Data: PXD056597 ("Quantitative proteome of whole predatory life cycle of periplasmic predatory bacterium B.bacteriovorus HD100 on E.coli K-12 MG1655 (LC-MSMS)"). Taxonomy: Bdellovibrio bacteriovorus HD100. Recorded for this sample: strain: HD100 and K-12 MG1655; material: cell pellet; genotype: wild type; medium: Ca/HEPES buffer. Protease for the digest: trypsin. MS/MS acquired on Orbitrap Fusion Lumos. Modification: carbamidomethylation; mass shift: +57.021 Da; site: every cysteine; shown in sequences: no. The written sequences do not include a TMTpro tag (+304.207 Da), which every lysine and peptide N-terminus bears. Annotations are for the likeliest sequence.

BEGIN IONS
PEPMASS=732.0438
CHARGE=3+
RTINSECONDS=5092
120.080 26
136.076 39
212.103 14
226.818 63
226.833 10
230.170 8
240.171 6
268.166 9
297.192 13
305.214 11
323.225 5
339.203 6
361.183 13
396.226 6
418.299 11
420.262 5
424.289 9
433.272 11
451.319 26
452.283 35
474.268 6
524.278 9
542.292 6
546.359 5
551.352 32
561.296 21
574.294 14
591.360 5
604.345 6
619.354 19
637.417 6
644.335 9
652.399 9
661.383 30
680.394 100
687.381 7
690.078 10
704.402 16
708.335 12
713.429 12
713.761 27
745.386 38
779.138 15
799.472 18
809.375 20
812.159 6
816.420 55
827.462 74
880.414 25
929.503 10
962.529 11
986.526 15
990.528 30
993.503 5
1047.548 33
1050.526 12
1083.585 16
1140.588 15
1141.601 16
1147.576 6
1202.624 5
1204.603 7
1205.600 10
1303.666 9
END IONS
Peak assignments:
- imm. F, 120.080
- imm. Y, 136.076
- internal-GPG, 212.103
- internal-PGL, 268.166
- whole tag, 305.214
- internal-PGLA, 339.203
- y(3)+, 361.183
- a(1)+, 424.289
- b(1)+, 452.283
- y(4)+, 474.268
- y(11)-CH4SO++, 542.292
- b(2)+, 551.352
- y(5)+, 561.296
- y(11)++, 574.294
- y(6)-CH4SO+, 644.335
- a(3)+, 652.399
- b(3)+, 680.394
- y(6)+, 708.335
- y(7)-CH4SO+, 745.386
- a(4)+, 799.472
- y(7)+, 809.375
- y(8)-CH4SO+, 816.420
- b(4)+, 827.462
- y(8)+, 880.414
- y(9)-CH4SO+, 929.503
- a(5)+, 962.529
- y(10)-CH4SO+, 986.526
- b(5)+, 990.528
- y(9)+, 993.503
- b(6)+, 1047.548
- y(10)+, 1050.526
- y(11)-CH4SO+, 1083.585
- y(11)+, 1147.576
- y(12)+, 1204.603
- y(12)+ isotope, 1205.600
- y(13)-CH4SO+, 1303.666
Peptide call: FVEFYGPGLATM[+15.9949]SLADR, very high
PTMs: oxidation on M12 | Chemical formula: C94[13C]7H153N21[15N]2O29S | Matched intensity: 67% | Species: Bdellovibrio bacteriovorus